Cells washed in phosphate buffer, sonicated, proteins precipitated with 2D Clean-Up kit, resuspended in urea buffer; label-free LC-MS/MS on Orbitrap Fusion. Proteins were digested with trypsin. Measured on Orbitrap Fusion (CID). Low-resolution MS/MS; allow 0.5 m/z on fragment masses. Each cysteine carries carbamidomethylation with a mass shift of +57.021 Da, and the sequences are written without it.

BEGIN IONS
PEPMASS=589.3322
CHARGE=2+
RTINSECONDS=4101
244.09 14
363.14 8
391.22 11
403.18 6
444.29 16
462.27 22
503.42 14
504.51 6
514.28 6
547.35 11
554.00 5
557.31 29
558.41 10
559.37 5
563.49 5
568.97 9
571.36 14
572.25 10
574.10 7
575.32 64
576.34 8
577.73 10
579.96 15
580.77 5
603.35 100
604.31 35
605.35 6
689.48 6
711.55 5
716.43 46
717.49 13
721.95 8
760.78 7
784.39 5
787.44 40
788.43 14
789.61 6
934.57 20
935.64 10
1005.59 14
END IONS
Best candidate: TAAFALPMLSR
Probability: 99%
Modifications: none
Chemical formula: C53H88N14O14S
Calculated mass: 1176.6325 Da
Mass error: +14.7 ppm
Explained intensity: 77%
Backbone bonds with an ion: 5 of 10
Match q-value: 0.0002
Precursor neutral mass: 1176.650 Da
Order taken from the database: T1-A2, P7-R11
Ion assignments: y5 = 603.35, b6 = 575.32, y6 = 716.43, y7 = 787.44, y5 isotope = 604.31, b6-H2O = 557.31, b5 = 462.27, y8 = 934.57, b5-H2O = 444.29, y9 2+ = 503.42, b3 = 244.09, y7 isotope = 788.43, y9 = 1005.59, y6 isotope = 717.49, a6 = 547.35, b4 = 391.22, b6-H2O isotope = 558.41, y8 isotope = 935.64, b6 isotope = 576.34, a4 = 363.14